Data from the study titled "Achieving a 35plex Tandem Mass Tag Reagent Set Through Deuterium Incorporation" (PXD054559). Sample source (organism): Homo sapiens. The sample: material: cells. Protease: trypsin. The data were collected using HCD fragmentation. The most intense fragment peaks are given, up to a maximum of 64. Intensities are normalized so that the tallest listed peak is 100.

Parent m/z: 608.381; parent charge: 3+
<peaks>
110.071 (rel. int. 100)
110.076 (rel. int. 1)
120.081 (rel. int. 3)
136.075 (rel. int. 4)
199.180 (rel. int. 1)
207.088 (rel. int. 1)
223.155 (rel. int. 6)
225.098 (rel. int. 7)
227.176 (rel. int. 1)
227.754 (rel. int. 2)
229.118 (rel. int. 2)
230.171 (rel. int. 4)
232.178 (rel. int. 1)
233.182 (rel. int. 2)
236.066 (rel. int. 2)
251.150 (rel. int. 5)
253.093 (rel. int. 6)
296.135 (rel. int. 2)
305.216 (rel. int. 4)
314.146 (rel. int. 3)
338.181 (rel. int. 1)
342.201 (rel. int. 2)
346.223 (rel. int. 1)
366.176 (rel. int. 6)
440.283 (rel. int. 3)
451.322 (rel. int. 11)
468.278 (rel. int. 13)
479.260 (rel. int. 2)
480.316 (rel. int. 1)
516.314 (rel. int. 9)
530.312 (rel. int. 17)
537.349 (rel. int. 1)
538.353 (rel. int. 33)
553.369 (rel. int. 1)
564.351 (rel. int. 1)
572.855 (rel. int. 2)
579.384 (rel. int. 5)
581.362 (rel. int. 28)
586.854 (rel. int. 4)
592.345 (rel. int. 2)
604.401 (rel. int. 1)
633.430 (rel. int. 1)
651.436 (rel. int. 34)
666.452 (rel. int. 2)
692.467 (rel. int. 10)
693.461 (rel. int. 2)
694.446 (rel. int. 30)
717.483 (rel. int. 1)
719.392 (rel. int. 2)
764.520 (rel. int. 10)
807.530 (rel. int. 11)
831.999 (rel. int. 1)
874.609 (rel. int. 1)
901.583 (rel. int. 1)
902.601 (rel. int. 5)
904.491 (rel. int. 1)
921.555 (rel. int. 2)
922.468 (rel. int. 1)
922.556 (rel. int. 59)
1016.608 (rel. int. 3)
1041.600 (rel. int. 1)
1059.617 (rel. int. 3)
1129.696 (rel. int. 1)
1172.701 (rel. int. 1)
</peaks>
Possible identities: {"[TMTpro]-YLIIDHLISK[TMTpro]": "confident"}
Modified residues: a TMTpro tag on the N-terminus and a TMTpro tag on K10
Chemical formula: C74[13C]14H145N15[15N]4O21
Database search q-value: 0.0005
Species: Homo sapiens
Peak annotations:
110.071 Imm-H
922.556 b5
651.436 y3
538.353 y2
694.446 b3
581.362 b2
530.312 b6 2+
468.278 b1
807.530 b4
451.322 y1
764.520 y4
225.098 DH-CO internal
366.176 IDH internal
253.093 DH internal
223.155 HL-CO internal
251.150 HL internal
305.216 tag ion
586.854 b7 2+
136.075 Imm-Y
440.283 a1
1059.617 b6
1016.608 y6
229.118 ID internal
479.260 IIDH internal
342.201 IID internal
666.452 a3
553.369 a2
199.180 LI-CO internal
901.583 y5
227.176 LI internal
1041.600 b6-H2O
1172.701 b7
1129.696 y7
633.430 y3-H2O